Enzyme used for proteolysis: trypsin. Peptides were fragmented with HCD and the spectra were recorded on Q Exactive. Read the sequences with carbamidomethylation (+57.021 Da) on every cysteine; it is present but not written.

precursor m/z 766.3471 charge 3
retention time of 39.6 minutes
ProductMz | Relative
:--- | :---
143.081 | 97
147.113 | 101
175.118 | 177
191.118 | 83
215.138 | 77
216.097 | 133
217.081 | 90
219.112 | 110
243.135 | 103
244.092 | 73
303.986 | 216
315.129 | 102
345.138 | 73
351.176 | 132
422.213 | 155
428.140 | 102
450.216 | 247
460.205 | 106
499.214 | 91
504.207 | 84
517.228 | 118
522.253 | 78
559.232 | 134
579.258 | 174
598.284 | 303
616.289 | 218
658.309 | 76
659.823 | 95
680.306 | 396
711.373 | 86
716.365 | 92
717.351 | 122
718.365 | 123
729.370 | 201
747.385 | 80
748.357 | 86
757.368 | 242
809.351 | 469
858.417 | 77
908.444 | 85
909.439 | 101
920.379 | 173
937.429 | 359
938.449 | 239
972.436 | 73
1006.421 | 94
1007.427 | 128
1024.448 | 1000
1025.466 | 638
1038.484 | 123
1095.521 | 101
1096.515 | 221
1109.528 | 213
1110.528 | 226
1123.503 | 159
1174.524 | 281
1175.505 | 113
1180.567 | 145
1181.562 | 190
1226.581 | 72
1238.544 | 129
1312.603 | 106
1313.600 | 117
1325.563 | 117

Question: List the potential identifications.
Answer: AAGDTTVIENSDVSQETESSEK 0.99

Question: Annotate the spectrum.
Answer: b2 = 143.081; y1 = 147.113; int(IE-CO) = 215.138; int(SQ) = 216.097; int(DT) = 217.081; int(IE) = 243.135; int(EN) = 244.092; b4 = 315.129; int(SQE) = 345.138; y4 = 450.216; y8-H2O++ = 460.205; b6-H2O = 499.214; y9-NH3++ = 504.207; b6 = 517.228; y5 = 579.258; b7-H2O = 598.284; b7 = 616.289; y6 = 680.306; b8-H2O = 711.373; b8 = 729.370; y7 = 809.351; b9 = 858.417; y8-NH3 = 920.379; y8 = 937.429; y9-H2O = 1006.421; y9-NH3 = 1007.427; y9 = 1024.448; y10 = 1123.503; b12 = 1174.524; y11 = 1238.544; y12 = 1325.563
Looks chimeric with: VGGHAAEYGAEALER [z=2] - y1 = 175.118; b4 = 351.176; b5 = 422.213; y8 = 908.444; b13 = 1226.581